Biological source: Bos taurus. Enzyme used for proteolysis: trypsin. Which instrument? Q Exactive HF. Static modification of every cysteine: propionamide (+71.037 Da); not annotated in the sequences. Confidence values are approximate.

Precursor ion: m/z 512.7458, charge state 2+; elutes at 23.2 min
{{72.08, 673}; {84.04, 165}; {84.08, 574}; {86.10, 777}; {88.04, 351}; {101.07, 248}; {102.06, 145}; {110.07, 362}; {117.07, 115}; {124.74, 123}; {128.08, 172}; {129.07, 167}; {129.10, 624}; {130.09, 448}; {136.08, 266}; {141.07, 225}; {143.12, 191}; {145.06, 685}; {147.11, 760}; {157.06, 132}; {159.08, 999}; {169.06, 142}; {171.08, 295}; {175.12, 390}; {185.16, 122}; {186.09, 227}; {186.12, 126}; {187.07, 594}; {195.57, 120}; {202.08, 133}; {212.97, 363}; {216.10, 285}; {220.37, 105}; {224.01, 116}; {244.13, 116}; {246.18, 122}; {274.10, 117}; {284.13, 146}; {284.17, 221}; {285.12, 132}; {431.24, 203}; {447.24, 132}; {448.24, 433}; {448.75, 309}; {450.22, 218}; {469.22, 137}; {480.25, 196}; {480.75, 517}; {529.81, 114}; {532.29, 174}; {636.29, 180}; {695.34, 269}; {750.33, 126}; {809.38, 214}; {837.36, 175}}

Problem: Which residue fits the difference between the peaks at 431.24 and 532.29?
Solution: The interval measures 101.05 and matches threonine (T), residue mass 101.05.

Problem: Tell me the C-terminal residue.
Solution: K, that is, lysine.

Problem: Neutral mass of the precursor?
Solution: By the relation M = (m/z − 1.00728) × 2, M is 1023.477 Da.

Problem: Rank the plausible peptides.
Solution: {"SGANYTFHK": "firm, 99%"}

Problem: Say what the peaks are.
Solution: [(147.11, "y1+"), (284.17, "y2+"), (431.24, "y3+"), (532.29, "y4+"), (695.34, "y5+"), (809.38, "y6+"), (469.22, "y8++"), (145.06, "b2+"), (216.10, "b3+"), (129.10, "y1-H2O+"), (130.09, "y1-NH3+"), (117.07, "a2+"), (84.08, "immonium K-NH3"), (110.07, "immonium H"), (136.08, "immonium Y")]

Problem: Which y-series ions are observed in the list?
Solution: y1, y2, y3, y4, y5, y6 and y8.